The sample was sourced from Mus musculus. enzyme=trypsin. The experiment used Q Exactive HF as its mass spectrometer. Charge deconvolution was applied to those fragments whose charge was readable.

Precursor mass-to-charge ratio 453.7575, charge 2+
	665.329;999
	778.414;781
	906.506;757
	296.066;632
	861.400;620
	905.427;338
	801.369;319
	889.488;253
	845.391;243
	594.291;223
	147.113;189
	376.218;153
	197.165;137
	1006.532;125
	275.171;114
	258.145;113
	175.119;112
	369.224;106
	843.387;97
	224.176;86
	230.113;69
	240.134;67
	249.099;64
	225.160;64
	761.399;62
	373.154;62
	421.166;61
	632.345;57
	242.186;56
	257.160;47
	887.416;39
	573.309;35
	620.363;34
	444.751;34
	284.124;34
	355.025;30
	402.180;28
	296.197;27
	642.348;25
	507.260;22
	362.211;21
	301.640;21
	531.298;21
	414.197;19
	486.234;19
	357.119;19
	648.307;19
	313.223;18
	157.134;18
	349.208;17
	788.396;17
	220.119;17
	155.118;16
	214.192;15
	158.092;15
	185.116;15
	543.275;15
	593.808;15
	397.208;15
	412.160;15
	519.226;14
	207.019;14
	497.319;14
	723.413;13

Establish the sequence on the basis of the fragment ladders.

The 2+ precursor ion, m/z 453.7575, has neutral mass 905.500 Da.

y ladder (C-terminus first), start = water + proton (19.018):
y1 147.113: +128.095 = K
y2 275.171: +128.058 = Q
y3 376.218: +101.047 = T
y4 507.260: +131.042 = M
y5 594.291: +87.031 = S
y6 665.329: +71.038 = A
y7 778.414: +113.085 = L/I
Last y ion to whole peptide (MH+): 128.09 = K

The b ions, taken from the N-terminus, build up from a proton (1.007):
b2 242.186: +241.179 = a gap that fits K + L/I (order open)
b3 313.223: +71.037 = A
b5 531.298: +218.075 = a gap that fits A + M(+15.99), or M + S (order open)
b6 632.345: +101.047 = T
Gap from the last b ion to MH+ - H2O: 256.15 = a gap that fits K + Q (order open)

The spectrum is assigned to KLASMTQK, calculated mass 905.500 Da. Telling L from I takes more than these masses.

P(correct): 99%
What each peak is: 147.113 = y1, 214.192 = a2, 224.176 = b2-H2O, 225.160 = b2-NH3, 242.186 = b2, 257.160 = y2-H2O, 258.145 = y2-NH3, 275.171 = y2, 296.197 = b3-NH3, 313.223 = b3, 376.218 = y3, 444.751 = precursor-H2O++, 507.260 = y4, 531.298 = b5, 594.291 = y5, 632.345 = b6, 648.307 = y6-NH3, 665.329 = y6, 778.414 = y7, 906.506 = precursor